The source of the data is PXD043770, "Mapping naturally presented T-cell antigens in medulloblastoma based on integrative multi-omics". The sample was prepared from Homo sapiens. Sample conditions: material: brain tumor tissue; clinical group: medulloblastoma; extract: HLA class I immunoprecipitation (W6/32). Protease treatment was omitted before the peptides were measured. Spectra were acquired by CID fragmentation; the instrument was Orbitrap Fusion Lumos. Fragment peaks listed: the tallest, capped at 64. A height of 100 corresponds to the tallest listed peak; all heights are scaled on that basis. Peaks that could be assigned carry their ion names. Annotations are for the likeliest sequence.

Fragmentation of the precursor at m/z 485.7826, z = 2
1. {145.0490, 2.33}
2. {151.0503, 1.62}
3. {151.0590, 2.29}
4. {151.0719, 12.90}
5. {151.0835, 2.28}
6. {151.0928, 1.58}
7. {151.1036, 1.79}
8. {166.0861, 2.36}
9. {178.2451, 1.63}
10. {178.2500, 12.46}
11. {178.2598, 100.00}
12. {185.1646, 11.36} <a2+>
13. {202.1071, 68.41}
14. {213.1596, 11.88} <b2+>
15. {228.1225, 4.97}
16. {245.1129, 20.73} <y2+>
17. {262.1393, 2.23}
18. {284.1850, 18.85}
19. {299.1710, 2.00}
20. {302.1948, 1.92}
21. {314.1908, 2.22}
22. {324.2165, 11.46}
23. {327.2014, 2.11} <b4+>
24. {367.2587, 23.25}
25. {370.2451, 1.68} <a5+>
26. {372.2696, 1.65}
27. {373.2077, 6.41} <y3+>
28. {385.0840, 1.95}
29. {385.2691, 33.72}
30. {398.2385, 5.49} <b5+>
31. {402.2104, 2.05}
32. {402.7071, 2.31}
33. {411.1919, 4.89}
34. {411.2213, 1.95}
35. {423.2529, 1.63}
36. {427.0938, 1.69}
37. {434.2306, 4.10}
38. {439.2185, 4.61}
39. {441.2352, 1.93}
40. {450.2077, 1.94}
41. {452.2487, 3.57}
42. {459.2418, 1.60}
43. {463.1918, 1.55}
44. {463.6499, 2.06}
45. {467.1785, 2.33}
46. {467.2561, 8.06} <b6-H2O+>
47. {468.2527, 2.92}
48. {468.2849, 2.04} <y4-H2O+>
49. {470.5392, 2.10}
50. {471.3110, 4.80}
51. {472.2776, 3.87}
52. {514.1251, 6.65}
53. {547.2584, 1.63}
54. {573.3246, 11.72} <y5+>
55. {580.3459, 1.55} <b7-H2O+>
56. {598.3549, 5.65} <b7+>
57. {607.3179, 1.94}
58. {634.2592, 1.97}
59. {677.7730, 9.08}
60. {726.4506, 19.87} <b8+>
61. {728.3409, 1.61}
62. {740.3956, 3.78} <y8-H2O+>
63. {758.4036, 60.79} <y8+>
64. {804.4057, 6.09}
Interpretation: LVGGASLKPE (0.99)
Mods: none; Elemental formula: C43H75N11O14; Precursor error: +1.2 ppm; Matched intensity: 30%; Backbone bonds with an ion: 5 of 9; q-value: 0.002; Protein: Triosephosphate isomerase (TPI1, P60174); Residues: 231-240; Species: Homo sapiens